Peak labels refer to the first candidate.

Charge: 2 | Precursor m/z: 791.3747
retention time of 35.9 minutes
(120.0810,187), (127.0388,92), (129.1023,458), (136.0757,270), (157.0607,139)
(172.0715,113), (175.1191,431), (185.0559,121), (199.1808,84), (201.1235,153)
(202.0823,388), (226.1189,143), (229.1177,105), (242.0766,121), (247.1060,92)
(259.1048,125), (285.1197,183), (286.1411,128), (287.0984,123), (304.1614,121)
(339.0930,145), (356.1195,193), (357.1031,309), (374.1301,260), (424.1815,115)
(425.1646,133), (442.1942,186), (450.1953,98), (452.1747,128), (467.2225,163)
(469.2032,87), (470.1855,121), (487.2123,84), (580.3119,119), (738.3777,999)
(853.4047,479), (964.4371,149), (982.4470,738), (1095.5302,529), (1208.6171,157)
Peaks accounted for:
Y immonium	136.0757
internal-NG	172.0715
y1+	175.1191
b2-NH3+	185.0559
internal-DL-CO	201.1235
b2+	202.0823
internal-DL	229.1177
b3-NH3+	242.0766
b3+	259.1048
internal-GDL	286.1411
internal-NGD	287.0984
y2+	304.1614
b4-H2O+	356.1195
b4-NH3+	357.1031
b4+	374.1301
y3-NH3+	450.1953
y3+	467.2225
b5-H2O+	469.2032
b5-NH3+	470.1855
b5+	487.2123
y4+	580.3119
y6+	738.3777
y7+	853.4047
y8-H2O+	964.4371
y8+	982.4470
y9+	1095.5302
y10+	1208.6171
Suggested sequence: SNGDLLEDGTLYER
Confidence: high
Formula: C66H104N18O27
Theoretical neutral mass: 1580.7318 Da
Precursor mass error: +1.9 ppm
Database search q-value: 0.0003
Stretches of unproven order: S1-N2, G9-T10

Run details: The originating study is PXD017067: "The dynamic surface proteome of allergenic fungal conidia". Sample details: organism: Alternaria alternata; material: resting conidia. Digest: trypsin. Measured on Q Exactive.